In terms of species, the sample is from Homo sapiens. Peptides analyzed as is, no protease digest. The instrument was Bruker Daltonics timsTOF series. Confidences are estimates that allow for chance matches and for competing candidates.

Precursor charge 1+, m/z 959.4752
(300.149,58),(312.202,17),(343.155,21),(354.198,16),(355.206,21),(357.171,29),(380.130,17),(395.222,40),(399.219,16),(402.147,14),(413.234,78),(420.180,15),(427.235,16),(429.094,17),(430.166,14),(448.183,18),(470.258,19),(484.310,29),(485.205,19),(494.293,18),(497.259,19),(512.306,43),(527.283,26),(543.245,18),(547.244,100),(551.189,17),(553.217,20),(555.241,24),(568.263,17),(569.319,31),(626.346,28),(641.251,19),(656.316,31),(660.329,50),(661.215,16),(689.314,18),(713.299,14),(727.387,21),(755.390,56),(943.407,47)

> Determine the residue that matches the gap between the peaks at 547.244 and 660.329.
Taking the difference yields 113.085, in agreement with leucine or isoleucine (L/I), residue mass 113.084.

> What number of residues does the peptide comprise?
Residues: 9.

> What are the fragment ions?
y4	448.183
y5 +V	547.244
y6 +L	660.329
b3 +EAV	300.149
b4 +L	413.234
b5 +V	512.306
b6 +G	569.319
b7 +G	626.346
b8 +E	755.390
y4-H2O	430.166
b4-H2O	395.222
b5-H2O	494.293
a5	484.310
a8	727.387
int VGGE	343.155

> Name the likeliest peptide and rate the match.
EAVLVGGEW, 99%

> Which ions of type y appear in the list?
y4, y5 and y6.